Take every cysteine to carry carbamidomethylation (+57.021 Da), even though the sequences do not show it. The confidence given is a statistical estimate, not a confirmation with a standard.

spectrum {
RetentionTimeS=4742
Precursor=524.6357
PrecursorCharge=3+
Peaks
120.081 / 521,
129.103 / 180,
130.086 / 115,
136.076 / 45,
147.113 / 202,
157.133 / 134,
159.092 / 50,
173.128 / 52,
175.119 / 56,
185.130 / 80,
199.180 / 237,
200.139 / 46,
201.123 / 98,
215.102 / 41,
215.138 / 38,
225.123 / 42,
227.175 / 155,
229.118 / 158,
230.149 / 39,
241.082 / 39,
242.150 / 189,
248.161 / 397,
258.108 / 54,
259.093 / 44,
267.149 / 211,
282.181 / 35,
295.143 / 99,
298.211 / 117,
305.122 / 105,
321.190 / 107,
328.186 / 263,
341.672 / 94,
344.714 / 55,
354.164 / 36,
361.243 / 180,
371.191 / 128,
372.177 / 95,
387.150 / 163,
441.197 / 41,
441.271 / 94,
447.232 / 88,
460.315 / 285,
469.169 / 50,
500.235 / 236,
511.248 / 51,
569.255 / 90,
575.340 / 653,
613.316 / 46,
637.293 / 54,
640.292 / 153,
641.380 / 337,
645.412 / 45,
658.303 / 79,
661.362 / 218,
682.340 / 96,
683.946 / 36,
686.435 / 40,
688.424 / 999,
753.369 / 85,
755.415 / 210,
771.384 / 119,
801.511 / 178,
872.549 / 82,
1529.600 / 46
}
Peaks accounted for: y1 147.113; y2 248.161; y3 361.243; y4 460.315; y5 575.340; y6 688.424; y6++ 344.714; y7 801.511; y8 872.549; b2 242.150; b3 371.191; b4 500.235; b5 613.316; b7 771.384; y1-H2O 129.103; y1-NH3 130.086; y2-H2O 230.149; b2-NH3 225.123; b3-NH3 354.164; b6-H2O 682.340; b7-H2O 753.369; internal-AI-CO 157.133; internal-LS-CO 173.128; internal-AI 185.130; internal-II-CO 199.180; internal-LS 201.123; internal-DV 215.102; internal-IT 215.138; internal-II 227.175; internal-ID 229.118; internal-EE-H2O 241.082; internal-QE 258.108; internal-EE 259.093; internal-AII 298.211; internal-IDV 328.186; internal-EEL 372.177; internal-QEE 387.150; internal-IIDV 441.271
Peptide call: IQEELSAIIDVITK
Estimated confidence: high
Chemical formula: C70H122N16O24 | Theoretical neutral mass: 1570.8818 Da

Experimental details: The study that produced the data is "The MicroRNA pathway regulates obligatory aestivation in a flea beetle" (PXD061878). The sample originates from Psylliodes chrysocephalus. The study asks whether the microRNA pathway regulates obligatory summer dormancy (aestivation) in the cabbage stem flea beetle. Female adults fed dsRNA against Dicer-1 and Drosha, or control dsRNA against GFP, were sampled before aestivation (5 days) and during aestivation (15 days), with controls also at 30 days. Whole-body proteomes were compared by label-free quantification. Experimental condition: material: whole body, adult females (pool of 4). Digested with trypsin. MS instrument: Q Exactive | fragmentation: HCD.